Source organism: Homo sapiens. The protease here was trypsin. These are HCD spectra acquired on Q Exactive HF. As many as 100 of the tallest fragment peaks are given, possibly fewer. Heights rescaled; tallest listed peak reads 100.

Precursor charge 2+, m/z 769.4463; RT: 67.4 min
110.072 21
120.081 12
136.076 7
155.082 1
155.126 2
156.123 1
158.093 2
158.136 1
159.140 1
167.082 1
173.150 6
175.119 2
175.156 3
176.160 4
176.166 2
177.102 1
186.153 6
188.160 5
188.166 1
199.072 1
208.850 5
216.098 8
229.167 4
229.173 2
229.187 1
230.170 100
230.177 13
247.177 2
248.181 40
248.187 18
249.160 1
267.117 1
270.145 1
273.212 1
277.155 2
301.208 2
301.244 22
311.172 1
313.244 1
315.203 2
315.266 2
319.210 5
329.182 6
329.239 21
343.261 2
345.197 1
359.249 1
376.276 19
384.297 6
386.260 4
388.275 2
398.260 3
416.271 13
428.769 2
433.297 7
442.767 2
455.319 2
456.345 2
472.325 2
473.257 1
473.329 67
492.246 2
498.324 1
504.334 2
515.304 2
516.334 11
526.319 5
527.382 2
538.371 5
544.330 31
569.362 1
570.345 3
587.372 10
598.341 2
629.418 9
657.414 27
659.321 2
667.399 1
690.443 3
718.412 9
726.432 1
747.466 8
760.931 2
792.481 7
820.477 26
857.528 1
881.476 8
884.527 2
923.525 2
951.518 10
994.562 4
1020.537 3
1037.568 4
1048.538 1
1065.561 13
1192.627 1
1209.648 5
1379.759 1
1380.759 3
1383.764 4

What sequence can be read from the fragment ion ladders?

The uncharged mass of the precursor at m/z 769.4463 (2+) is 1536.878 Da.

The y series is read from the C-terminus and starts from water plus a proton (19.018):
y1 376.276: +357.258 = K(+229.16)
y2 473.329: +97.053 = P
y3 587.372: +114.043 = N
y4 718.412: +131.040 = M
y5 881.476: +163.064 = Y
y6 994.562: +113.086 = L/I
y8 1209.648: +215.086 = a gap that fits N + T, or Q + S (order open)
The last y ion falls 328.24 short of MH+, which corresponds to V with the terminal +229.16

b ladder, starting at 1.007 for a proton, read from the N-terminus:
b1 329.239: +328.232 = V with the terminal +229.16
b2 416.271: +87.032 = S
b3 544.330: +128.059 = Q
b4 657.414: +113.084 = L/I
b5 820.477: +163.063 = Y
b6 951.518: +131.041 = M
b7 1065.561: +114.043 = N
Gap between the last b ion and the whole peptide (MH+, less water): 454.31 = a gap that fits K(+229.16) + P (order open)

[+229.1629]-VSQLYMNPK[+229.1629] matches; calculated mass 1536.874 Da. These steps cannot tell L from I.

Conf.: very strong
Assigned peaks: 136.076: immonium Y; 216.098: internal SQ; 230.170: cleaved tag; 249.160: internal LY-CO; 277.155: internal LY; 301.244: a1; 311.172: internal SQL-H2O; 329.182: internal SQL; 329.239: b1; 359.249: y1-NH3; 376.276: y1; 388.275: a2; 398.260: b2-H2O; 416.271: b2; 455.319: y2-H2O; 473.329: y2; 492.246: internal SQLY; 516.334: a3; 526.319: b3-H2O; 544.330: b3; 569.362: y3-H2O; 570.345: y3-NH3; 587.372: y3; 629.418: a4; 657.414: b4; 718.412: y4; 760.931: precursor-NH3²⁺; 792.481: a5; 820.477: b5; 881.476: y5; 923.525: a6; 951.518: b6; 994.562: y6; 1037.568: a7; 1048.538: b7-NH3; 1065.561: b7; 1192.627: y8-NH3; 1209.648: y8